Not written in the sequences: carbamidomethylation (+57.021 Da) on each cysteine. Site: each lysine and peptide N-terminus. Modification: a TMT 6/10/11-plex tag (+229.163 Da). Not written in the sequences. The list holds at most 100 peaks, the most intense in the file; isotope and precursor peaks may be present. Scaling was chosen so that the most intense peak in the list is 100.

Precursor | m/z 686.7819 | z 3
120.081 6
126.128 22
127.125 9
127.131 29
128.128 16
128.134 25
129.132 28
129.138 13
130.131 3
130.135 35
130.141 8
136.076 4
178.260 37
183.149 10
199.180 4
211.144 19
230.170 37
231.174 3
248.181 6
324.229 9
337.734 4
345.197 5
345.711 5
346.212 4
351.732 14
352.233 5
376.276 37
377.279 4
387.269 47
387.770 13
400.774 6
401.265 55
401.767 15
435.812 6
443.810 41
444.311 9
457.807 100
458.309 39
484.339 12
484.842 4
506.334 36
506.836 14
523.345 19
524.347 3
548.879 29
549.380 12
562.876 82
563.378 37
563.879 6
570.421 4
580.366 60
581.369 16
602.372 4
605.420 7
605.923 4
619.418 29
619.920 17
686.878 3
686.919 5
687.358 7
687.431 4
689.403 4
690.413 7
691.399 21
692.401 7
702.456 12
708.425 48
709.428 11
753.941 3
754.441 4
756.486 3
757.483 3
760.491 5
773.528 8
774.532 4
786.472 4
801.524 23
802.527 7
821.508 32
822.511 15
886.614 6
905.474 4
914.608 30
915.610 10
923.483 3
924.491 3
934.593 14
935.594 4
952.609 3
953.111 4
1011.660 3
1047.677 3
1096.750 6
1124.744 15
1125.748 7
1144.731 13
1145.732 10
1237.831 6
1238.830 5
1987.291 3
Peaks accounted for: y1 +K at 376.276, y2 +F at 523.345, y3 +G at 580.366, y4 +Q at 708.425, y5 +I at 821.508, y6 +I at 934.593, y7 +L at 1047.677, y8 +P at 1144.731, b1 +D at 345.197, b2 +K at 702.456, b2(2+) at 351.732, b3 +V at 801.524, b3(2+) at 401.265, b4 +I at 914.608, b4(2+) at 457.807, b5 +P at 1011.660, b5(2+) at 506.334, b6 +L at 1124.744, b6(2+) at 562.876, b7 +I at 1237.831, b7(2+) at 619.418, y4-H2O at 690.413, y4-NH3 at 691.399, a3 at 773.528, a4 at 886.614, a6 at 1096.750, internal IP-CO at 183.149, internal IP at 211.144, internal IPL at 324.229, internal KVI at 570.421, immonium F at 120.081, cleaved tag at 230.170, reporter at 126.128, reporter at 127.125, reporter at 127.131, reporter at 128.128, reporter at 128.134, reporter at 129.132, reporter at 129.138, reporter at 130.131, reporter at 130.135, reporter at 130.141, cleaved tag+i at 231.174, b2(2+)+i at 352.233, y1+i at 377.279, b3(2+)+i at 401.767, b4(2+)+i at 458.309, b5(2+)+i at 506.836, y2+i at 524.347, b6(2+)+i at 563.378, b6(2+)+2i at 563.879, y3+i at 581.369, b7(2+)+i at 619.920, y4-NH3+i at 692.401, y4+i at 709.428, a3+i at 774.532, b3+i at 802.527, y5+i at 822.511, b4+i at 915.610, y6+i at 935.594, b6+i at 1125.748, y8+i at 1145.732, b7+i at 1238.830
Best match: DKVIPLIIQGFK
Match confidence: 0.99
Elemental formula: C90[13C]12H171N18[15N]3O22
Precursor mass error: +0.9 ppm
Precursor neutral mass: 2057.324 Da
Residues the ladder does not order: none

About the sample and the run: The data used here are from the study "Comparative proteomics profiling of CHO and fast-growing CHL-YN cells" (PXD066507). Sample origin: Cricetulus griseus. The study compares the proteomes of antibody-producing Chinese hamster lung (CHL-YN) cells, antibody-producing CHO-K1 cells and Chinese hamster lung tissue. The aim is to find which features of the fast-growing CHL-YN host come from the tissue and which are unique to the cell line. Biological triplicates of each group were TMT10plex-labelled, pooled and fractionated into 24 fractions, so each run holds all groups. Conditions of this sample: tmt channels: CHO-K1-IgG cells, CHL-YN-IgG cells, lung tissue (triplicates); fraction: 23. Protein digestion was performed with trypsin. Mass spectrometer Orbitrap Fusion Lumos, fragmentation HCD.